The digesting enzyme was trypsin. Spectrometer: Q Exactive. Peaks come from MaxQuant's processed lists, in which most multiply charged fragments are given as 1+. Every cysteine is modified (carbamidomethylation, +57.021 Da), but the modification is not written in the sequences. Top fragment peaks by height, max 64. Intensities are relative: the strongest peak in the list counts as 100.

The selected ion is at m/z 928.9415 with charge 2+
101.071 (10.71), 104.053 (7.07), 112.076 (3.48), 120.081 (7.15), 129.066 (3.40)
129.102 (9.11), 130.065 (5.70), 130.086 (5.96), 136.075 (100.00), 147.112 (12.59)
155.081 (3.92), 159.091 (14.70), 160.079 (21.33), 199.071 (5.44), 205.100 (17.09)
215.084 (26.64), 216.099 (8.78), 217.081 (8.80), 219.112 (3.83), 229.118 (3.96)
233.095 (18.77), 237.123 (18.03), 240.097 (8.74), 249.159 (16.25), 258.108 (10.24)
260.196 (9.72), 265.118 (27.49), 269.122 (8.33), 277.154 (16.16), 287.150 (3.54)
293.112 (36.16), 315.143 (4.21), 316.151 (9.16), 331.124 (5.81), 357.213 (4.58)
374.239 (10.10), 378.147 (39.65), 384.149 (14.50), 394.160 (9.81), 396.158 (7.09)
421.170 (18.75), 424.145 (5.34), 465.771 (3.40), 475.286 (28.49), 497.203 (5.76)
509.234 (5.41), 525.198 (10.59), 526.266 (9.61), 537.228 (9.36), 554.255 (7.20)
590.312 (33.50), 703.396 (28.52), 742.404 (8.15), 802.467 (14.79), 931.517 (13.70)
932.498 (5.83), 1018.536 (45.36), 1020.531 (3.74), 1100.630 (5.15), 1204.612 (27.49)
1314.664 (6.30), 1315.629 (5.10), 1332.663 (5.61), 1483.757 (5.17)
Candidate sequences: {"MTYEQWSEVIDTNLK": 0.99}
Modifications: none | Formula: C82H125N19O28S | Theoretical neutral mass: 1855.8662 Da | Matched intensity: 78% | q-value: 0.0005 | Neutral mass: 1855.868 Da
Peak assignments: 147.112 -> y1 +K, 260.196 -> y2 +L, 374.239 -> y3 +N, 475.286 -> y4 +T, 590.312 -> y5 +D, 703.396 -> y6 +I, 802.467 -> y7 +V, 1018.536 -> y9 +SE, 1204.612 -> y10 +W, 1332.663 -> y11 +Q, 233.095 -> b2 +MT, 396.158 -> b3 +Y, 525.198 -> b4 +E, 129.102 -> y1-H2O, 130.086 -> y1-NH3, 357.213 -> y3-NH3, 1314.664 -> y11-H2O, 215.084 -> b2-H2O, 378.147 -> b3-H2O, 205.100 -> a2, 497.203 -> a4, 199.071 -> internal SE-H2O, 216.099 -> internal TN, 217.081 -> internal SE, 229.118 -> internal EV, 237.123 -> internal TY-CO, 240.097 -> internal EQ-H2O, 258.108 -> internal EQ, 265.118 -> internal TY, 287.150 -> internal QW-CO, 293.112 -> internal YE, 315.143 -> internal QW, 316.151 -> internal SEV, 331.124 -> internal DTN, 394.160 -> internal TYE, 421.170 -> internal YEQ, 101.071 -> Imm-Q, 104.053 -> Imm-M, 136.075 -> Imm-Y, 159.091 -> Imm-W